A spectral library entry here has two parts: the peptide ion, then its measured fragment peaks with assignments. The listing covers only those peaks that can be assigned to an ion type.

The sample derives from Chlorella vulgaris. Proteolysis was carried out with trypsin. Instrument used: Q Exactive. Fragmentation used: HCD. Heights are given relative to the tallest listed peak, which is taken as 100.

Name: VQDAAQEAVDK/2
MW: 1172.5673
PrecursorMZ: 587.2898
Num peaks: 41
101.071 32 imm. Q
102.055 15 imm. E
115.087 12 AA-CO internal
129.102 49 y1-H2O
130.086 22 y1-NH3
143.081 12 AA internal
147.113 38 y1
159.076 13 DA-CO internal
173.093 3 EA-CO internal
183.076 4 EA-H2O internal
187.071 14 DA internal
200.103 16 AQ internal
200.139 16 a2
201.088 4 EA internal
211.108 31 b2-NH3
228.134 57 b2
230.113 13 QE-CO internal
240.098 14 QE-H2O internal
244.094 21 QD internal
244.129 29 y2-H2O
258.108 25 QE internal
262.140 29 y2
300.156 5 EAV internal
329.146 20 AQE internal
343.161 31 b3
361.210 21 y3
386.165 6 QDAA internal
400.182 11 AAQE internal
432.245 26 y4
528.752 31 y10-H2O++
543.272 5 y5-H2O
561.289 21 y5
672.326 11 y6-NH3
689.348 18 y6
760.384 31 y7
831.426 34 y8
929.415 4 y9-NH3
946.445 100 y9
1057.484 22 y10-NH3
1074.497 4 y10
1075.502 5 y10 M+1
Reliability: 99%

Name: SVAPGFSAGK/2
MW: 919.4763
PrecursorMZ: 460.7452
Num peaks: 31
101.071 8 AG-CO internal
120.081 19 imm. F
127.086 6 PG-CO internal
129.066 5 AG internal
129.102 36 y1-H2O
130.086 13 y1-NH3
131.081 4 SA-CO internal
141.065 3 SA-H2O internal
143.118 20 VA-CO internal
147.113 20 y1
155.082 11 PG internal
159.077 6 SA internal
159.113 100 a2
169.097 5 b2-H2O
171.113 4 VA internal
186.123 6 y2-H2O
187.108 62 b2
204.134 12 y2
226.118 3 APG internal
240.135 1 b3-H2O
258.145 9 b3
275.171 10 y3
302.149 4 PGF internal
332.176 42 y7++
362.203 14 y4
367.696 3 y8++
509.273 7 y5
566.293 20 y6
645.331 2 y7-H2O
663.346 40 y7
734.383 23 y8
Reliability: 99%

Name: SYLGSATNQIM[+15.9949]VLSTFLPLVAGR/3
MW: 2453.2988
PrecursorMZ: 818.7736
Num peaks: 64
101.071 3 imm. Q
120.081 23 imm. F
136.076 12 imm. Y
158.092 3 y1-NH3
175.119 7 y1
183.149 8 LP-CO internal
185.165 3 VL-CO internal
211.144 11 LP internal
213.160 2 VL internal
215.114 2 y2-NH3
219.116 7 M[+15.9949]V-CO internal
221.128 3 TF-CO internal
223.108 55 a2
232.140 4 y2
243.109 4 NQ internal
247.110 5 M[+15.9949]V internal
249.124 4 TF internal
251.102 40 b2
258.145 2 LGS internal
261.126 4 IM[+15.9949] internal
286.150 2 y3-NH3
303.178 12 y3
306.695 10 y6++
310.212 6 PLV internal
318.145 6 STF-H2O internal
336.154 3 STF internal
344.155 3 TNQ internal
356.193 2 NQI internal
360.195 5 IM[+15.9949]V internal
364.187 9 b3
381.250 3 PLVA internal
389.186 2 QIM[+15.9949] internal
402.246 9 y4
421.208 3 b4
490.231 2 b5-H2O
503.229 3 NQIM[+15.9949] internal
508.238 2 b5
515.329 6 y5
561.266 4 b6-H2O
579.275 3 b6
595.359 5 y6-NH3
612.382 100 y6
662.313 2 b7-H2O
725.466 34 y7
776.358 2 b8-H2O
872.534 27 y8
904.415 4 b9-H2O
905.403 3 b9-NH3
922.428 9 b9
973.584 18 y9
1017.497 2 b10-H2O
1018.489 4 b10-NH3
1035.505 5 b10
1042.597 2 y10-H2O
1043.587 2 y10-NH3
1060.615 49 y10
1164.536 2 b11-H2O
1165.528 4 b11-NH3
1173.702 15 y11
1182.547 7 b11
1264.594 3 b12-NH3
1272.767 7 y12
1281.614 7 b12
1419.794 3 y13
Reliability: 99%

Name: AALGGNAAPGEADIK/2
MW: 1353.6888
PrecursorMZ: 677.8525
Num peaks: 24
102.055 34 imm. E
115.087 23 a2
129.102 100 y1-H2O
130.086 30 y1-NH3
143.082 35 b2
147.112 51 y1
228.134 12 LGG internal
240.134 22 AAP internal
243.110 7 GNA internal
257.123 6 NAA internal
258.107 18 GEA internal
260.197 11 y2
300.129 6 GGNA internal
355.162 11 APGE internal
446.259 6 y4
467.221 17 b6-NH3
470.190 44 PGEAD internal
538.254 9 b7-NH3
729.377 91 y7
762.393 11 b10-H2O
800.407 20 y8
871.449 21 y9
1042.512 10 y11
1099.538 25 y12
Reliability: 99%